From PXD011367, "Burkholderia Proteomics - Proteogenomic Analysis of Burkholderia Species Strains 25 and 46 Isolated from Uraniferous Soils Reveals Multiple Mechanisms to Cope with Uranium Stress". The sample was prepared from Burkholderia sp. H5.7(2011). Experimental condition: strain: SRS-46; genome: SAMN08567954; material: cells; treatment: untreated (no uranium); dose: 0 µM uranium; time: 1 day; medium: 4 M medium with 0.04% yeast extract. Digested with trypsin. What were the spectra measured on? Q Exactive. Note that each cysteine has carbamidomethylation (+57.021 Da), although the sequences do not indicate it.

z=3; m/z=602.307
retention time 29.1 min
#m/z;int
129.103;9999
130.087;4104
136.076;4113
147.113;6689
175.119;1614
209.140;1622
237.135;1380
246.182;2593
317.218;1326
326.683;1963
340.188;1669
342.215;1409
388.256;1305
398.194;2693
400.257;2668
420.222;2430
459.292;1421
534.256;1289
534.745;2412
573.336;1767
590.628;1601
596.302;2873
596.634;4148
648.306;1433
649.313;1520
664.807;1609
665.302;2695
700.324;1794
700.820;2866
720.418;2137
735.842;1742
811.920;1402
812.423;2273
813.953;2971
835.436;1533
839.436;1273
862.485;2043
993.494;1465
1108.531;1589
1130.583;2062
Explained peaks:
129.103  y1-H2O
130.087  y1-NH3
147.113  y1
246.182  y2
317.218  y3
340.188  b6-H2O 2+
388.256  y4
398.194  b7-NH3 2+
459.292  y5
534.745  b10-NH3 2+
573.336  y6
596.302  precursor-H2O 3+
596.634  precursor-NH3 3+
664.807  b12-H2O 2+
665.302  b12-NH3 2+
700.324  b13-H2O 2+
700.820  b13-NH3 2+
735.842  b14-H2O 2+
835.436  y8
993.494  y10
1108.531  y11
Possible sequences: {"QGVKFHDGTDFNAAAVK": "99%"}
Mods: none
Elemental formula: C80H121N23O25
Intensity explained: 61%
Neutral mass: 1803.899 Da